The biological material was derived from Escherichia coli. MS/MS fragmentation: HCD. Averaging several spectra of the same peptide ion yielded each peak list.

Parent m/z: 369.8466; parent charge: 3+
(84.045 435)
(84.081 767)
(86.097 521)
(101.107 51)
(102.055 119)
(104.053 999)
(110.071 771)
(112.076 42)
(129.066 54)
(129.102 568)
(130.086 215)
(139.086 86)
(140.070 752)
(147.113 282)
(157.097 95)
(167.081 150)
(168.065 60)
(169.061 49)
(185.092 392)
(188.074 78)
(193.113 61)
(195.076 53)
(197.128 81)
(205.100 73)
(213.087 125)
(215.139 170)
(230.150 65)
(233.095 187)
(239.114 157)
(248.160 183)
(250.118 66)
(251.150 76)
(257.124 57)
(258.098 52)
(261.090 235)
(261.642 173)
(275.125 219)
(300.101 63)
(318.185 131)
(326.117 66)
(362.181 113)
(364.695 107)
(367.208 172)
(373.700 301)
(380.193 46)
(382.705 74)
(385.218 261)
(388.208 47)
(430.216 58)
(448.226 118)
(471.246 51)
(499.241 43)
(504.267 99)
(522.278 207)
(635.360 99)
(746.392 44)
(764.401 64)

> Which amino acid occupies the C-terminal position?
Lysine, symbol K.

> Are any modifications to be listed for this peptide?
Yes, the peptide carries cyclisation to pyroglutamate on Q1.

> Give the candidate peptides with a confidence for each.
Q[Gln->pyro-Glu]TMEIHHTK (0.99)

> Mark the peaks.
147.113 -> y1, 248.160 -> y2, 385.218 -> y3, 193.113 -> y3²⁺, 522.278 -> y4, 261.642 -> y4²⁺, 635.360 -> y5, 318.185 -> y5²⁺, 764.401 -> y6, 382.705 -> y6²⁺, 448.226 -> y7²⁺, 213.087 -> b2, 129.102 -> y1-H2O, 130.086 -> y1-NH3, 230.150 -> y2-H2O, 367.208 -> y3-H2O, 504.267 -> y4-H2O, 746.392 -> y6-H2O, 373.700 -> y6-H2O²⁺, 195.076 -> b2-H2O, 326.117 -> b3-H2O, 84.045 -> a1, 185.092 -> a2, 205.100 -> TM-CO internal, 233.095 -> TM internal, 239.114 -> HT internal, 251.150 -> IH internal, 261.090 -> ME internal, 275.125 -> HH internal, 362.181 -> EIH-H2O internal, 380.193 -> EIH internal, 388.208 -> IHH internal, 84.081 -> immonium K-NH3, 86.097 -> immonium L/I, 101.107 -> immonium K, 102.055 -> immonium E, 104.053 -> immonium M, 110.071 -> immonium H

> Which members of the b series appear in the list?
b2.

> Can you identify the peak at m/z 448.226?
m/z 448.226 = y7²⁺; the last 7 residues (MEIHHTK), charge 2+.

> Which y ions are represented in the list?
y1, y2, y3, y4, y5, y6 and y7.

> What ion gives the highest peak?
m/z 104.053 corresponds to immonium M, i.e. the immonium ion of methionine.